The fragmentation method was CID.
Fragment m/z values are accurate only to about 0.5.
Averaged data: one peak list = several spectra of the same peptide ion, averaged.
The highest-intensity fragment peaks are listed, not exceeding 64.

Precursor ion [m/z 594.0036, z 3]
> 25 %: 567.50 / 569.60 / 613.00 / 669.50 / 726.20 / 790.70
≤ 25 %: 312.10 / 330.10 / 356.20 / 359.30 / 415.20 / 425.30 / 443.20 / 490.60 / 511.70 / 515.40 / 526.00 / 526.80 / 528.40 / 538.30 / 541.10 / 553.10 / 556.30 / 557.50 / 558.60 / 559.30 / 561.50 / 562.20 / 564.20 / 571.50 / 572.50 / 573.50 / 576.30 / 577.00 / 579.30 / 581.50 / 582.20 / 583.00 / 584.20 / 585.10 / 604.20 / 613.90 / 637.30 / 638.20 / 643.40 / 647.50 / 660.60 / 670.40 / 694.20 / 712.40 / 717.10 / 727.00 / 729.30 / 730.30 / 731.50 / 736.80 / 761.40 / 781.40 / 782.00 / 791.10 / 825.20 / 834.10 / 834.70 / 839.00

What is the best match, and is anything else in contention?
ISEILSSAHIQLEAIR
Probability: 99%

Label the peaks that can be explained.
669.50 -> y12^2 | 613.00 -> y11^2 | 790.70 -> y14^2 | 726.20 -> y13^2 | 569.60 -> y10^2 | 834.10 -> y15^2 | 526.00 -> y9^2 | 556.30 -> b5 | 443.20 -> b4 | 581.50 -> b11-H2O^2 | 490.60 -> y8^2 | 330.10 -> b3 | 729.30 -> y6 | 643.40 -> b6 | 359.30 -> y3

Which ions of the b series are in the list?
b3, b4, b5 and b6.

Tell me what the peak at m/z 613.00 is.
m/z 613.00: y11^2, the last 11 residues (SSAHIQLEAIR), charge 2+.

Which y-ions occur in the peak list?
y3, y6, y8, y9, y10, y11, y12, y13, y14 and y15.